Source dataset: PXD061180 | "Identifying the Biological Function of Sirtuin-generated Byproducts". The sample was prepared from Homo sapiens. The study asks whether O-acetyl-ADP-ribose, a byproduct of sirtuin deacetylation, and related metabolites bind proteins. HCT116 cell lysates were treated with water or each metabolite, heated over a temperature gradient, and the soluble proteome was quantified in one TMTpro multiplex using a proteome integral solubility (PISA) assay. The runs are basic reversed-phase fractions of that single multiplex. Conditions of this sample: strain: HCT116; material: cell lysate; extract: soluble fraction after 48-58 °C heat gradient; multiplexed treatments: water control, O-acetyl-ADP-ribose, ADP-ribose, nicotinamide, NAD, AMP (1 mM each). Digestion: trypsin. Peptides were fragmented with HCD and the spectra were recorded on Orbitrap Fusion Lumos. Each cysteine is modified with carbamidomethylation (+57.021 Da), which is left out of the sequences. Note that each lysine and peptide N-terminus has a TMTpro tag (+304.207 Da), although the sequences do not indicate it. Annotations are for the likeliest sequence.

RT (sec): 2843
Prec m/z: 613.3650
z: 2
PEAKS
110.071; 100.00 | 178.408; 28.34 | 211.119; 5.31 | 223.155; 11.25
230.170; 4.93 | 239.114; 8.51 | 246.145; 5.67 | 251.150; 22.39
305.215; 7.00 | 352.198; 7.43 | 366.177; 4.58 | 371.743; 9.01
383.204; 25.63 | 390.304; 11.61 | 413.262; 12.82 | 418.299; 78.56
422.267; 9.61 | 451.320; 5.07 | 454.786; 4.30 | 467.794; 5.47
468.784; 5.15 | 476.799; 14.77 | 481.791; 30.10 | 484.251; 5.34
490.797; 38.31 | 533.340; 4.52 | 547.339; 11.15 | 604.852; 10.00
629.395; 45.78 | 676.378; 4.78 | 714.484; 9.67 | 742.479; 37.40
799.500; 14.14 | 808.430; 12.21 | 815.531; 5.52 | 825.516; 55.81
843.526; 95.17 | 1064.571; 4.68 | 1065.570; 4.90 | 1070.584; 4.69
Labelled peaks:
ion	m/z
y2 +LN	246.145
y3 +H	383.204
y4 +T	484.251
y7 +PNL	808.430
b1 +L	418.299
b3 +PN	629.395
b4 +L	742.479
b5 +T	843.526
b6++ +H	490.797
b7++ +L	547.339
y3-NH3	366.177
b5-H2O	825.516
b6-H2O++	481.791
a1	390.304
a4	714.484
a5	815.531
p-NH3++	604.852
internal TH-CO	211.119
internal HL-CO	223.155
internal TH	239.114
internal HL	251.150
internal LTH	352.198
internal PNLTHL	676.378
immonium H	110.071
intact tag	305.215
Sequences that fit:
* LPNLTHLN - 99%
Modified residues: only the fixed ones | Elemental formula: C49[13C]7H93N13[15N]2O15 | Monoisotopic mass: 1224.7151 Da | Explained intensity: 83% | Bonds covered: 6 of 7 | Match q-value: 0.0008 | Protein match: Acidic leucine-rich nuclear phosphoprotein 32 family member B (ANP32B, Q92688) | Position in protein: 87-94 | Species: Homo sapiens